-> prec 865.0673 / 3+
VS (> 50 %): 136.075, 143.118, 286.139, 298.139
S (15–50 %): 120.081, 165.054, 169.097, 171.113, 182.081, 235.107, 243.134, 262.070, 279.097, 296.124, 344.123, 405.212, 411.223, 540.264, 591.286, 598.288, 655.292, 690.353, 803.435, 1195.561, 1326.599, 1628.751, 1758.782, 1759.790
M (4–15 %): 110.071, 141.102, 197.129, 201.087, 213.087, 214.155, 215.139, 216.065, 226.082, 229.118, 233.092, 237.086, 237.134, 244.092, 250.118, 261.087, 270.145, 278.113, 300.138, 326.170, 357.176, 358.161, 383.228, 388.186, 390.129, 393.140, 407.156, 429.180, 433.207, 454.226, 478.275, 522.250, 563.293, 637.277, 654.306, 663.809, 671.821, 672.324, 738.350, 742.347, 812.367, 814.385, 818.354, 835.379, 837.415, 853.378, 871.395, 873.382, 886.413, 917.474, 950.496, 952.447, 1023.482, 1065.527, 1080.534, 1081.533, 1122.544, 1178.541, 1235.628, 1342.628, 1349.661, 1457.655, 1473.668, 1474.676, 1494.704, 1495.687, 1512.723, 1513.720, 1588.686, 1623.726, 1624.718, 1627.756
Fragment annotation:
- 182.081: y1 +Y
- 296.124: y2 +N
- 835.379: y7
- 171.113: b2 +GL
- 286.139: b3 +D
- 433.207: b4 +F
- 886.413: b8
- 1023.482: b9 +H
- 1122.544: b10 +V
- 1235.628: b11 +I
- 1349.661: b12 +N
- 1512.723: b13 +Y
- 1627.756: b14 +D
- 814.385: b14(2+)
- 1758.782: b15 +M
- 278.113: y2-18
- 279.097: y2-17
- 407.156: y3-18
- 818.354: y7-17
- 1494.704: b13-18
- 1495.687: b13-17
- 871.395: b15-17(2+)
- 143.118: a2
- 405.212: a4
- 298.139: internal-PAE
- 300.138: internal-MPA
- 326.170: internal-PDI
- 344.123: internal-DMP
- 357.176: internal-DIQ
- 393.140: internal-NYD
- 411.223: internal-PAEI
- 429.180: internal-MPAE
- 454.226: internal-PDIQ
- 478.275: internal-IQHV
- 540.264: internal-PAEIE
- 591.286: internal-PDIQH
- 654.306: internal-PAEIEN
- 690.353: internal-PDIQHV
- 110.071: imm H
- 120.081: imm F
- 136.075: imm Y
- 1513.720: b13+i
- 1628.751: b14+i
- 1759.790: b15+i
Proposed sequence: GLDFPDIQHVINYDMPAEIENY, probability 0.99
PTMs: none
Elemental formula: C117H169N27O38S
Error: -1.6 ppm
Measured neutral mass: 2592.180 Da
Order not fixed by the main ion series: G1-L2, P5-Q8, P16-E20

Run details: Material from Arabidopsis thaliana was analysed. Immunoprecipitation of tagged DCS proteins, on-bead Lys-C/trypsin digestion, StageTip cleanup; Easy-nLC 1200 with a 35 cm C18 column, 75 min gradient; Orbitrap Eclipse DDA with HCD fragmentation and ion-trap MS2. Sample details: genotype: DCS2 overexpression (YFP tag); treatment: immunoprecipitation bait DCS2 (YFP tag). Proteolysis: trypsin. Spectra were acquired by HCD fragmentation.